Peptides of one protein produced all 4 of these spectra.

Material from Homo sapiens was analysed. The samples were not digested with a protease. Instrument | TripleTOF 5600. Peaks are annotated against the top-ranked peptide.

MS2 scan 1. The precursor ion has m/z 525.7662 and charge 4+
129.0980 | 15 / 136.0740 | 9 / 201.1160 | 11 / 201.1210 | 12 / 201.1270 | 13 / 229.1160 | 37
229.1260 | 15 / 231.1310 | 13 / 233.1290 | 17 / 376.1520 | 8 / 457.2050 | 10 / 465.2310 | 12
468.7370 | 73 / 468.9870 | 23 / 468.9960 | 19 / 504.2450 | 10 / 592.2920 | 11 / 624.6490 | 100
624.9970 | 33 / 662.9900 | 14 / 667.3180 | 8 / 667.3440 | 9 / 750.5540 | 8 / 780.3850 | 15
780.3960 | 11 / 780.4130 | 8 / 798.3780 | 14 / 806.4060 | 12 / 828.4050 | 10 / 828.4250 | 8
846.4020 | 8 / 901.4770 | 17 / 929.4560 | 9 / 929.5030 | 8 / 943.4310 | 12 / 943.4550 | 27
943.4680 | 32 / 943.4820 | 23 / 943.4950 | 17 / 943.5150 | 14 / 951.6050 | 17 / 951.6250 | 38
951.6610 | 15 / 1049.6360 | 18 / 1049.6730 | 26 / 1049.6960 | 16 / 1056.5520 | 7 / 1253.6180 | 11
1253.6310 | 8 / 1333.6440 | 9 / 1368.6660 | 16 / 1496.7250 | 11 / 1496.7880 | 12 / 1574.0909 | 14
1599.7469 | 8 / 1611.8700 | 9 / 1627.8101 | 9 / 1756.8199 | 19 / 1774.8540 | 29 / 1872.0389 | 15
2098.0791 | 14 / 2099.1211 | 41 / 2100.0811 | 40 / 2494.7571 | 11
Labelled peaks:
| m/z | ion |
|---|---|
| 667.32 | y5 |
| 780.40 | y6 |
| 943.47 | y7 |
| 1056.55 | y8 |
| 1368.67 | y11 |
| 1496.79 | y12 |
| 806.41 | y13++ |
| 1774.85 | y14 |
| 592.29 | y14+++ |
| 624.65 | y15+++ |
| 468.74 | y15++++ |
| 662.99 | y16+++ |
| 229.12 | b2 |
| 943.46 | b8 |
| 1253.63 | y10-H2O |
| 1756.82 | y14-H2O |
| 201.12 | a2 |
| 376.15 | internal-DPY |
| 504.25 | internal-PYDK |
| 136.07 | Y immonium |
| 468.99 | y15++++ M+1 |
| 469.00 | y15++++ M+1 |
Assignment: IDPYDKPNTIYIERHEP [0.99]

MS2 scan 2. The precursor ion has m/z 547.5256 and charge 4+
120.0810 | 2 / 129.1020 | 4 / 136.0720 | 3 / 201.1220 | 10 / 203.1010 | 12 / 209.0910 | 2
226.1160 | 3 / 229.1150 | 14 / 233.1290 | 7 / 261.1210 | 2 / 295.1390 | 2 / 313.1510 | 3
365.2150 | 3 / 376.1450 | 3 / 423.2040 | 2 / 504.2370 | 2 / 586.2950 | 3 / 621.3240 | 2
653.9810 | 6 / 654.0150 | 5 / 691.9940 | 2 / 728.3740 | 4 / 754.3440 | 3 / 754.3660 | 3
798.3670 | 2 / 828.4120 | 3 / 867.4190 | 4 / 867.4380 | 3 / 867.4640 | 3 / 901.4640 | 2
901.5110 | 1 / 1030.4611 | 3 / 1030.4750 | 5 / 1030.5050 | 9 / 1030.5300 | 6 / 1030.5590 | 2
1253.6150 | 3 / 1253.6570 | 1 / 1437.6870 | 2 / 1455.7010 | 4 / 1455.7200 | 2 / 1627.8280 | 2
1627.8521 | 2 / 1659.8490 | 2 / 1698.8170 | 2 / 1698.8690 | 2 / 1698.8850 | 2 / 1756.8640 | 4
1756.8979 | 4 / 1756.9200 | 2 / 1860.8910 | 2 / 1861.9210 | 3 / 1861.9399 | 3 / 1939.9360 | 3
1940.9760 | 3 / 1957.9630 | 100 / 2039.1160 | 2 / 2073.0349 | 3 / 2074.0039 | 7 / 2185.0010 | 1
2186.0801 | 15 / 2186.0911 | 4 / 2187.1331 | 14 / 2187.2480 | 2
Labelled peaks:
| m/z | ion |
|---|---|
| 203.10 | y2 |
| 313.15 | y5++ |
| 754.34 | y6 |
| 867.44 | y7 |
| 1030.51 | y8 |
| 1455.72 | y12 |
| 728.37 | y12++ |
| 1698.87 | y14 |
| 1861.92 | y15 |
| 621.32 | y15+++ |
| 2074.00 | y17 |
| 691.99 | y17+++ |
| 229.12 | b2 |
| 1437.69 | y12-H2O |
| 1940.98 | y16-H2O |
| 201.12 | a2 |
Assignment: IDPYDKPNTIYIERHEPS [0.99]

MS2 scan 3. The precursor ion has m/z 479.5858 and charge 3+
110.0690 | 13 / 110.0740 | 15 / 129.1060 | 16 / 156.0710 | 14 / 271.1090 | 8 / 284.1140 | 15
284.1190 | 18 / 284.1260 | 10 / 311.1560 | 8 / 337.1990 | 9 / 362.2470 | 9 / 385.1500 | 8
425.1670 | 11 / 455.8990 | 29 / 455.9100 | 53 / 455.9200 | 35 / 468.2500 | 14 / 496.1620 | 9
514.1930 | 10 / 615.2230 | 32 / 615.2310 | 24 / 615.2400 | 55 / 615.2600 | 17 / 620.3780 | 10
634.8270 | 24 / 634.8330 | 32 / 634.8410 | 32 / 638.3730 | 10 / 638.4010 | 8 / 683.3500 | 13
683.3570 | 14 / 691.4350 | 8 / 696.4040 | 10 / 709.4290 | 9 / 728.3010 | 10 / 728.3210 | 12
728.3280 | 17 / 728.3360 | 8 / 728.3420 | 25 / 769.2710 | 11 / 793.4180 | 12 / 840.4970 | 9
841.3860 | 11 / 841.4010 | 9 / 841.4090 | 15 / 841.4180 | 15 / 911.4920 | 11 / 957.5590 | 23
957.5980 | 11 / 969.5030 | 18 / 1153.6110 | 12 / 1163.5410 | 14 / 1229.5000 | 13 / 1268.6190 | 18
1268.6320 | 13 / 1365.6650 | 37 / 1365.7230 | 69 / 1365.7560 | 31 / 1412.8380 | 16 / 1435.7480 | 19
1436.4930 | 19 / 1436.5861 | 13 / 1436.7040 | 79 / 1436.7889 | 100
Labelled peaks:
| m/z | ion |
|---|---|
| 271.11 | y2 |
| 385.15 | y3 |
| 514.19 | y4 |
| 615.24 | y5 |
| 728.32 | y6 |
| 841.41 | y7 |
| 969.50 | y8 |
| 1153.61 | y10 |
| 1268.63 | y11 |
| 634.83 | y11++ |
| 1365.72 | y12 |
| 683.36 | y12++ |
| 455.91 | y12+++ |
| 284.13 | b3 |
| 468.25 | b5 |
| 709.43 | b7 |
| 691.44 | b7-H2O |
| 110.07 | H immonium |
Assignment: APDALKIITENDH [0.99]

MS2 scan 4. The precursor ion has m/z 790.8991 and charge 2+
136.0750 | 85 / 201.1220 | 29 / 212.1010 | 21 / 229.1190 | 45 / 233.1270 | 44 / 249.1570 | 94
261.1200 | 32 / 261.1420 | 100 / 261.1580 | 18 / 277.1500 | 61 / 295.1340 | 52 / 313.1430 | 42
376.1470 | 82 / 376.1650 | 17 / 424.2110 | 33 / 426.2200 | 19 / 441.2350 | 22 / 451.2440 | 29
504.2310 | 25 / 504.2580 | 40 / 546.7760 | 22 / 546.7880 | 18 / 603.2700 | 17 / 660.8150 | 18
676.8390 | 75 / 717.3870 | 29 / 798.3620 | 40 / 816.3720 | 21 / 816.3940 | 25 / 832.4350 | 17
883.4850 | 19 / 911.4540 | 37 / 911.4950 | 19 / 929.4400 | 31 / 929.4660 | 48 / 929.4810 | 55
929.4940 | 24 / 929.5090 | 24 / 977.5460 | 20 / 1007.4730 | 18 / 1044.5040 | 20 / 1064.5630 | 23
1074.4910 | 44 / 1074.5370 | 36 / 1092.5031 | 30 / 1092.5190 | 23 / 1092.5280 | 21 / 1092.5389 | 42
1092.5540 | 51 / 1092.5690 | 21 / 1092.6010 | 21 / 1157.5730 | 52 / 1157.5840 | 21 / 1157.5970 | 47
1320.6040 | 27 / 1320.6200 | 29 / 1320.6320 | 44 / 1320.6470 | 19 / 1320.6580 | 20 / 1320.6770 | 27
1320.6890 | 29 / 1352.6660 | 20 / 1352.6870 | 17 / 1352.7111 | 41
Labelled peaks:
| m/z | ion |
|---|---|
| 261.14 | y2 |
| 424.21 | y3 |
| 977.55 | y8 |
| 1092.55 | y9 |
| 546.79 | y9++ |
| 1352.67 | y11 |
| 676.84 | y11++ |
| 229.12 | b2 |
| 1044.50 | b9 |
| 1157.58 | b10 |
| 1320.65 | b11 |
| 660.82 | b11++ |
| 717.39 | b12++ |
| 832.44 | y7-NH3 |
| 1074.54 | y9-H2O |
| 201.12 | a2 |
| 376.15 | internal-DPY |
| 136.08 | Y immonium |
Assignment: IDPYDKPNTIYIE [0.99]

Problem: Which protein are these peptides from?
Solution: Sortilin-related receptor (SORL1, Q92673).